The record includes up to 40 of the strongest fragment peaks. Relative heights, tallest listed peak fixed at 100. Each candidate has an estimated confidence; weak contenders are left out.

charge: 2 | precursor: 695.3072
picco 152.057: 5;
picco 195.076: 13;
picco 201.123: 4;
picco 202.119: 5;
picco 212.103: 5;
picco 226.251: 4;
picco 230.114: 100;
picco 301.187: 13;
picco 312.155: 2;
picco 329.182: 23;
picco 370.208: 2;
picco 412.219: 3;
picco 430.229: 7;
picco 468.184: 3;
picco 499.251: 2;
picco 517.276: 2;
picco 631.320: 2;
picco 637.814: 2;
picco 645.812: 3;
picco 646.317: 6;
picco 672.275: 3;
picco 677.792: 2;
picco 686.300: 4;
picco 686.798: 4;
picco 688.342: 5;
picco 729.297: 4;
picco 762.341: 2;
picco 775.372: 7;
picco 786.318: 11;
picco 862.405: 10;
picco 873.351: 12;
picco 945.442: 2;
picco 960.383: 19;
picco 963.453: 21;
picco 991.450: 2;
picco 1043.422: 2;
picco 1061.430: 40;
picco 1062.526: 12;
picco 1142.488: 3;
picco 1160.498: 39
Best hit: TQVTSSGGGFS[Phospho]PGK
Confidence: very high
Modifications: phosphorylation on S11
Chemical formula: C55H89N16O24P
Theoretical neutral mass: 1388.5973 Da
Mass error: +1.8 ppm
Intensity explained: 90%
Backbone bonds with an ion: 9 of 13
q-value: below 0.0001
Measured neutral mass: 1388.600 Da
Fragment ions: 201.12 = int(VT), 202.12 = a2, 212.10 = b2-H2O, 230.11 = b2, 301.19 = y3, 312.16 = b3-NH3, 329.18 = b3, 370.21 = y4-H3PO4, 412.22 = b4-H2O, 430.23 = b4, 468.18 = y4, 499.25 = b5-H2O, 517.28 = y5-H3PO4, 631.32 = y7-H3PO4, 646.32 = p-H3PO4²⁺, 672.28 = y6, 686.30 = p-H2O²⁺, 686.80 = p-NH3²⁺, 688.34 = y8-H3PO4, 729.30 = y7, 786.32 = y8, 862.41 = y10-H3PO4, 873.35 = y9, 960.38 = y10, 963.45 = y11-H3PO4, 991.45 = b11-H3PO4, 1043.42 = y11-H2O, 1061.43 = y11, 1062.53 = y12-H3PO4, 1142.49 = y12-H2O, 1160.50 = y12

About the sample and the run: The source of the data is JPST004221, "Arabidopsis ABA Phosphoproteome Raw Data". The sample was taken from Arabidopsis thaliana. The sample: strain: Col-0; genotype: wild type; material: shoot; treatment: abscisic acid (ABA); dose: 50 µM; time: 90 min; extract: phosphopeptide enrichment (HAMMOC). Peptides were generated by digestion with trypsin. Tandem mass spectra were obtained on Q Exactive by means of HCD fragmentation.